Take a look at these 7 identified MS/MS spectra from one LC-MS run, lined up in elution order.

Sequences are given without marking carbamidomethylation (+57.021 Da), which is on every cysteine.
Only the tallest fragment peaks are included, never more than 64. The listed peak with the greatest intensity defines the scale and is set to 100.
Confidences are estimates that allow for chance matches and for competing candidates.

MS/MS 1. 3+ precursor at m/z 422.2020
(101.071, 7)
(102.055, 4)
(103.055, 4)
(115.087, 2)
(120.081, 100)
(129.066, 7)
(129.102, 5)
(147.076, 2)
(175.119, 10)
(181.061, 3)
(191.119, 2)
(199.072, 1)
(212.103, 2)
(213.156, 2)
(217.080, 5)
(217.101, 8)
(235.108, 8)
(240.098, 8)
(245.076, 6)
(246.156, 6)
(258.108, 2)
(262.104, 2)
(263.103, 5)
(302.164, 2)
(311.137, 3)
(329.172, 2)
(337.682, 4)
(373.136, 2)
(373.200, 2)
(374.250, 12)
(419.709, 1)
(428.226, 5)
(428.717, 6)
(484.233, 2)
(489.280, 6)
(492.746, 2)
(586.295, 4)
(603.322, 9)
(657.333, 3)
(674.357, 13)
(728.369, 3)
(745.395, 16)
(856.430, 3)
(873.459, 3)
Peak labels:
mz,ion
175.119,y1
246.156,y2
374.250,y3
489.280,y4
603.322,y5
302.164,y5++
674.357,y6
337.682,y6++
745.395,y7
373.200,y7++
873.459,y8
263.103,b2
586.295,y5-NH3
657.333,y6-NH3
329.172,y6-NH3++
728.369,y7-NH3
856.430,y8-NH3
428.226,y8-H2O++
428.717,y8-NH3++
492.746,y9-H2O++
235.108,a2
217.080,int. DE-CO
240.098,int. EQ-H2O
245.076,int. DE
258.108,int. EQ
373.136,int. DEQ
101.071,immonium Q
102.055,immonium E
120.081,immonium F
Proposed peptide: FDEQAANDKAR (99%)

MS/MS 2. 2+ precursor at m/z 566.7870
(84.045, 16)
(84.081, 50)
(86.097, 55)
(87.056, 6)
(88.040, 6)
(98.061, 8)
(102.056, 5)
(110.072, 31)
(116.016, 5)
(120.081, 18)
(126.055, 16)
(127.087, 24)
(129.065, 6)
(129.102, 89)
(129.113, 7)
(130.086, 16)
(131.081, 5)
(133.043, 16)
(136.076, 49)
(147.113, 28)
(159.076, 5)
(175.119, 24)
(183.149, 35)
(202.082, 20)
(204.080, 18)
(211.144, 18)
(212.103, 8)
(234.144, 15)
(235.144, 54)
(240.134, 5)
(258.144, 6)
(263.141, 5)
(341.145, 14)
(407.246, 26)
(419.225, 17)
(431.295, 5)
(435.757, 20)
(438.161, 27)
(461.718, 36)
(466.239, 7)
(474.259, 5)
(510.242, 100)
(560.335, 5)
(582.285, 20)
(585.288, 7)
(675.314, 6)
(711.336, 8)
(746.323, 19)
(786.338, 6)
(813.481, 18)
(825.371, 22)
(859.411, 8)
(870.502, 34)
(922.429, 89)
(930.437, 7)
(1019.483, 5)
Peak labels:
mz,ion
147.113,y1
234.144,y2
419.225,y4
582.285,y5
711.336,y6
825.371,y7
922.429,y8
461.718,y8++
1019.483,y9
510.242,y9++
211.144,b2
129.102,y1-H2O
130.086,y1-NH3
183.149,a2
212.103,int. PN
341.145,int. PNE
84.045,immonium E-H2O
84.081,immonium K-NH3
86.097,immonium L/I
87.056,immonium N
102.056,immonium E
136.076,immonium Y
Proposed peptide: IPPNEYGQSK (99%)

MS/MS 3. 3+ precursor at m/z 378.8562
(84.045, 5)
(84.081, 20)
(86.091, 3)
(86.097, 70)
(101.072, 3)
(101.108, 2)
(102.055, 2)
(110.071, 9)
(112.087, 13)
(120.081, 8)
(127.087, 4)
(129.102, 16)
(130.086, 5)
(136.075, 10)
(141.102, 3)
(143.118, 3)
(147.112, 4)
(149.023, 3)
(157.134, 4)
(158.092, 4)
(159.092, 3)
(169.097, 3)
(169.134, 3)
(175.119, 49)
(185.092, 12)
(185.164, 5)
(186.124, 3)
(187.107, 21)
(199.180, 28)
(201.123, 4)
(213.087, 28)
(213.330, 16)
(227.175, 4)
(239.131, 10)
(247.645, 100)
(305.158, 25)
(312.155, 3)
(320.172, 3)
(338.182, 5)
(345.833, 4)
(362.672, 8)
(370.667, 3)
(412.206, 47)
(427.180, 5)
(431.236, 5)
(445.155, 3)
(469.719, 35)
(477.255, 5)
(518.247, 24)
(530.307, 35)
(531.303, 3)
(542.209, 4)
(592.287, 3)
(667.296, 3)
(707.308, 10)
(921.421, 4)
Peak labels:
mz,ion
175.119,y1
247.645,y3++
305.158,y4++
362.672,y5++
412.206,y6++
469.719,y7++
518.247,y8++
345.833,y8+++
312.155,b3
158.092,y1-NH3
477.255,y3-NH3
239.131,y3-NH3++
592.287,y4-NH3
707.308,y5-NH3
169.134,a2
185.092,int. PD-CO
213.087,int. PD
320.172,int. YR
427.180,int. PDVD
445.155,int. DVDD
542.209,int. PDVDD
112.087,immonium R-NH3
136.075,immonium Y
Proposed peptide: VPDVDDYRR (99%)

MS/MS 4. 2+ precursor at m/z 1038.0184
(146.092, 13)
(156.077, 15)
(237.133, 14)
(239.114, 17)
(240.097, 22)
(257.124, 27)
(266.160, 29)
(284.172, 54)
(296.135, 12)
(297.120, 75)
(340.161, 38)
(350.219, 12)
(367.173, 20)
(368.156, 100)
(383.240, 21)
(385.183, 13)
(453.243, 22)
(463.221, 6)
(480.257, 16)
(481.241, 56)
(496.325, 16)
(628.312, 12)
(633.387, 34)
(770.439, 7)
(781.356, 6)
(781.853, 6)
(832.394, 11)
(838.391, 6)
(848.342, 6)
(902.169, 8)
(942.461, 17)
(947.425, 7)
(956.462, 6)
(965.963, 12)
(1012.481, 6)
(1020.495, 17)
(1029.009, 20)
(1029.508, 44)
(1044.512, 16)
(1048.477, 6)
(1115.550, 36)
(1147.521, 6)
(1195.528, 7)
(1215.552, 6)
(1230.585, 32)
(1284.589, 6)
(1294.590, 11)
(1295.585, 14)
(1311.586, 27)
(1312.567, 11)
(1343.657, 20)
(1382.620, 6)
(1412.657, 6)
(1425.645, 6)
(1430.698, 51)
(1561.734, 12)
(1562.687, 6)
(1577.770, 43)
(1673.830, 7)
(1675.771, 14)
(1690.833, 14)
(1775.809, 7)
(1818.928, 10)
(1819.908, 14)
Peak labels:
mz,ion
284.172,y2
383.240,y3
496.325,y4
633.387,y5
770.439,y6
1044.512,y8
1115.550,y9
1230.585,y10
1343.657,y11
1430.698,y12
1577.770,y13
1690.833,y14
1818.928,y16
257.124,b2
385.183,b4
266.160,y2-H2O
1673.830,y14-NH3
239.114,b2-H2O
240.097,b2-NH3
296.135,b3-H2O
297.120,b3-NH3
367.173,b4-H2O
368.156,b4-NH3
480.257,b5-H2O
481.241,b5-NH3
628.312,b6-NH3
942.461,b9-H2O
1425.645,b13-NH3
1562.687,b14-NH3
781.356,b14-H2O++
781.853,b14-NH3++
1675.771,b15-NH3
838.391,b15-NH3++
956.462,b17-NH3++
1029.009,precursor-H2O++
1029.508,precursor-NH3++
237.133,int. VH
350.219,int. HLV
463.221,int. FSLD
Proposed peptide: QQGALFSLDACNHHLVHK (99%)

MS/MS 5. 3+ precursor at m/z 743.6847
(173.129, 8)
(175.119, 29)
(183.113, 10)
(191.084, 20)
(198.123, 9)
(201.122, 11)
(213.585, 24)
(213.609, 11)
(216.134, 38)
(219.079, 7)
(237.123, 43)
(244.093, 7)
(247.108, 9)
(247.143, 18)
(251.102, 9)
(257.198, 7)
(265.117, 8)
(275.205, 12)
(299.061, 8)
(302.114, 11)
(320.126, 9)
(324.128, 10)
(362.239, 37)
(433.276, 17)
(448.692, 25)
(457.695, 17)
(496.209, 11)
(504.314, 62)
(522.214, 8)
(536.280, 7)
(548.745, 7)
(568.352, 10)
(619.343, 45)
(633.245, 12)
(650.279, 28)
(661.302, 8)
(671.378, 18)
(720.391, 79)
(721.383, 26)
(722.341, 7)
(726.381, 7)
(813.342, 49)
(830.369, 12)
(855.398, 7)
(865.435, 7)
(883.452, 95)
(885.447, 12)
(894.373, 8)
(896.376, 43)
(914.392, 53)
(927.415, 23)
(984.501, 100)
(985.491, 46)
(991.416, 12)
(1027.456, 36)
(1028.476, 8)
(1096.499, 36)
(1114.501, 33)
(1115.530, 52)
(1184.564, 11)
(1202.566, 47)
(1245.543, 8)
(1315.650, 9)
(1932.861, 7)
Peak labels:
mz,ion
275.205,y2
362.239,y3
433.276,y4
504.314,y5
619.343,y6
720.391,y7
883.452,y8
984.501,y9
1115.530,y10
1202.566,y11
1315.650,y12
522.214,b4
650.279,b5
813.342,b6
914.392,b7
457.695,b7++
1027.456,b8
1114.501,b9
1245.543,b10
257.198,y2-H2O
865.435,y8-H2O
1184.564,y11-H2O
633.245,b5-NH3
896.376,b7-H2O
448.692,b7-H2O++
1096.499,b9-H2O
548.745,b9-H2O++
173.129,int. LS-CO
183.113,int. LS-H2O
191.084,int. SM-CO
198.123,int. SK-H2O
201.122,int. LS
216.134,int. SK
219.079,int. SM
237.123,int. YT-CO
244.093,int. DQ
247.108,int. YT-H2O
265.117,int. YT
302.114,int. SMT-H2O
320.126,int. SMT
Proposed peptide: KYDDQYTLSMTYTDAASKK (99%)

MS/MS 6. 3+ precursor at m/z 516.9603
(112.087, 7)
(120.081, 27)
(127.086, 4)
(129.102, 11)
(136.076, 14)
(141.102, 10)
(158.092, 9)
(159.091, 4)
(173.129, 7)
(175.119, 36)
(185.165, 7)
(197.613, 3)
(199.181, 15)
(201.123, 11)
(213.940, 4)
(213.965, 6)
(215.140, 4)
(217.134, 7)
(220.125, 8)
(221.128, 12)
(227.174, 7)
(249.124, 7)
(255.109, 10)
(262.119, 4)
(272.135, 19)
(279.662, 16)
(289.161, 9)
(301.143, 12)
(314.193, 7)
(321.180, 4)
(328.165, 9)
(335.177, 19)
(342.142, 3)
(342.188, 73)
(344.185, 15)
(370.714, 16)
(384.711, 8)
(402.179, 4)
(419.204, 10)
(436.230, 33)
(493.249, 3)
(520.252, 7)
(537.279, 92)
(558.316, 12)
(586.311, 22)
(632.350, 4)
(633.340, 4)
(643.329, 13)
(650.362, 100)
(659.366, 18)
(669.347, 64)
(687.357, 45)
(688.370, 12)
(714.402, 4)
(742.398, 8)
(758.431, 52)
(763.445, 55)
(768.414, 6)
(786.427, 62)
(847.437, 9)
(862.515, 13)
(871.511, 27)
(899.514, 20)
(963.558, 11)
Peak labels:
mz,ion
175.119,y1
289.161,y2
436.230,y3
537.279,y4
650.362,y5
763.445,y6
862.515,y7
963.558,y8
342.188,b3
220.125,b4++
586.311,b5
687.357,b6
344.185,b6++
786.427,b7
899.514,b8
158.092,y1-NH3
272.135,y2-NH3
419.204,y3-NH3
520.252,y4-NH3
632.350,y5-H2O
633.340,y5-NH3
659.366,y11-H2O++
688.370,y12-NH3++
669.347,b6-H2O
335.177,b6-H2O++
768.414,b7-H2O
384.711,b7-H2O++
314.193,a3
558.316,a5
758.431,a7
871.511,a8
173.129,int. TV-CO
199.181,int. II-CO
201.123,int. TV
215.140,int. IT
221.128,int. FT-CO
227.174,int. II
249.124,int. FT
262.119,int. FN
112.087,immonium R-NH3
120.081,immonium F
Proposed peptide: RGQPFTVIITFNR (99%)

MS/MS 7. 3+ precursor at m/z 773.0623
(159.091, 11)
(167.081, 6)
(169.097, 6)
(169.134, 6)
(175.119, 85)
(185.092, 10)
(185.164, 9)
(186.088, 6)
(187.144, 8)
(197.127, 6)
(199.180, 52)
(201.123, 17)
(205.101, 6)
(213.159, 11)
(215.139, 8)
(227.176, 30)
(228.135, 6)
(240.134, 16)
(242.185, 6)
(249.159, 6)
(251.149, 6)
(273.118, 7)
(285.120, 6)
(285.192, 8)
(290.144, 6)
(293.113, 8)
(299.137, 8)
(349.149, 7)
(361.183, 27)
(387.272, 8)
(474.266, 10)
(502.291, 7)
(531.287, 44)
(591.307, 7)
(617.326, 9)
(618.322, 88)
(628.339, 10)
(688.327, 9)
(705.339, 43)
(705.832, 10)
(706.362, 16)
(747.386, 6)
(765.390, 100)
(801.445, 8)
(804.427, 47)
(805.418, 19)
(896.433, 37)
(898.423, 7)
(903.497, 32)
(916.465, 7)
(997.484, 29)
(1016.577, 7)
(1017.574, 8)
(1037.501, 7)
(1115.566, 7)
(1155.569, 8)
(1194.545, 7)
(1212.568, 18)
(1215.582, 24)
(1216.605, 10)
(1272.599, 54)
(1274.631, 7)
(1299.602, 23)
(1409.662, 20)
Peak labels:
mz,ion
175.119,y1
387.272,y3
502.291,y4
617.326,y5
801.445,y7
916.465,y8
1215.582,y11
1272.599,y12
1409.662,y13
705.339,y13++
227.176,b2
1037.501,y18-NH3++
199.180,a2
Proposed peptide: LLEYYILHGPSDDAIDDVIR (99%)

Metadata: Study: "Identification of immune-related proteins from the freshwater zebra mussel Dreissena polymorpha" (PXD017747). Taxonomy: Dreissena polymorpha. Proteolytic enzyme: trypsin. Mass spectrometer: Q Exactive HF.